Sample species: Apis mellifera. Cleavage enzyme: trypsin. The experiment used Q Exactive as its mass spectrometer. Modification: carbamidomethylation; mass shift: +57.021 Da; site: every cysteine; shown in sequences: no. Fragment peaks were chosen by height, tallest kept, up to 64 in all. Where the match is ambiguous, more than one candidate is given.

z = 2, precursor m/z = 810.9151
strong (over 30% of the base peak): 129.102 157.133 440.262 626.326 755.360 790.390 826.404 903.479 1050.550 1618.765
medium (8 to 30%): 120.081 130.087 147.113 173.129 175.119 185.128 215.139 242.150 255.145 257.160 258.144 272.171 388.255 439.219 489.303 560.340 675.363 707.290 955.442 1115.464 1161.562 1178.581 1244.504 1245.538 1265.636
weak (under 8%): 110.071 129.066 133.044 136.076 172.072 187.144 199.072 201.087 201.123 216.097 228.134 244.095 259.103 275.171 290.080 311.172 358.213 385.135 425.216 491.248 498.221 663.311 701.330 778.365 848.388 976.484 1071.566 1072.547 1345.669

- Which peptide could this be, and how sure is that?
  ALGNSQFLDDATLQK, 0.99

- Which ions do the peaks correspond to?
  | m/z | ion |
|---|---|
| 147.113 | y1 |
| 275.171 | y2 |
| 388.255 | y3 |
| 489.303 | y4 |
| 560.340 | y5 |
| 675.363 | y6 |
| 790.390 | y7 |
| 903.479 | y8 |
| 1050.550 | y9 |
| 1265.636 | y11 |
| 185.128 | b2 |
| 242.150 | b3 |
| 129.102 | y1-H2O |
| 130.087 | y1-NH3 |
| 257.160 | y2-H2O |
| 258.144 | y2-NH3 |
| 425.216 | b5-H2O |
| 701.330 | b7-NH3 |
| 157.133 | a2 |
| 259.103 | internal GNS |
| 120.081 | imm. F |
Probable co-eluting peptide: INENDKPFLIECEAEGEPAPR/3 at m/z 810.05, with y1 175.119, b2 228.134, y2 272.171, y4 440.262, y6 626.326, y8 826.404, y9 955.442